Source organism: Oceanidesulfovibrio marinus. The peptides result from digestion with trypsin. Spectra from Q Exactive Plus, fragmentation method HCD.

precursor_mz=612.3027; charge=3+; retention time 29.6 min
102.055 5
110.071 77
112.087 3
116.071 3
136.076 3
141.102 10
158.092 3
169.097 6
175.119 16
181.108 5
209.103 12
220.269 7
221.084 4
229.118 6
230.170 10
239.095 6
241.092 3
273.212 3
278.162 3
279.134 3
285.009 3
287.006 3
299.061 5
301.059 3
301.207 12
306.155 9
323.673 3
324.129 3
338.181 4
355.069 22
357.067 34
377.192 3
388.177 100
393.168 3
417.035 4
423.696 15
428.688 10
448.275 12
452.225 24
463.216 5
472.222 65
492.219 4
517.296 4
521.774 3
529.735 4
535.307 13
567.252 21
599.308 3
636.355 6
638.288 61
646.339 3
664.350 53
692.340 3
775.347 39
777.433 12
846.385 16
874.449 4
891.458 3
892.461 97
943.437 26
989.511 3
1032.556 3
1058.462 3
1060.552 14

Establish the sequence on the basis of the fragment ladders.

Precursor record: m/z 612.3027 | charge 3+ | neutral mass 1833.886 Da.

The y ions, taken from the C-terminus, build up from water plus a proton (19.018):
y1 175.119: +156.101 = R
y2 338.181: +163.062 = Y
y3 452.225: +114.044 = N
y4 567.252: +115.027 = D
y5 638.288: +71.036 = A
y6 775.347: +137.059 = H
y7 846.385: +71.038 = A
y8 943.437: +97.052 = P
y9 1058.462: +115.025 = D
The last y ion falls 776.43 short of MH+, which corresponds to a gap that this step does not resolve

Series: b; read from: N-terminus; start: a proton (1.007):
b1 301.207: +300.200 = A with the terminal +229.16
b2 448.275: +147.068 = F
b3 535.307: +87.032 = S
b4 664.350: +129.043 = E
b5 777.433: +113.083 = L/I
b6 892.461: +115.028 = D
b7 989.511: +97.050 = P
b8 1060.552: +71.041 = A

The matching sequence is [TMT6plex]-AFSELDPAHADNYR, which has a calculated mass of 1833.885 Da. The steps do not tell L from I, so the letters chosen there are not shown by the ladders.

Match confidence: 0.99
What each peak is:
102.055	Imm-E
110.071	Imm-H
112.087	Imm-R-NH3
136.076	Imm-Y
141.102	PA-CO internal
158.092	y1-NH3
169.097	PA internal
175.119	y1
181.108	AH-CO internal
209.103	AH internal
229.118	LD internal
230.170	whole tag
273.212	a1
301.207	b1
306.155	PAH internal
324.129	HAD internal
338.181	y2
377.192	PAHA internal
388.177	y6++
423.696	y7++
448.275	b2
452.225	y3
463.216	y8-H2O++
472.222	y8++
492.219	PAHAD internal
517.296	b3-H2O
529.735	y9++
535.307	b3
567.252	y4
599.308	b9++
636.355	a4
638.288	y5
646.339	b4-H2O
664.350	b4
692.340	b11++
775.347	y6
777.433	b5
846.385	y7
874.449	b6-H2O
892.461	b6
943.437	y8
989.511	b7
1032.556	a8
1058.462	y9
1060.552	b8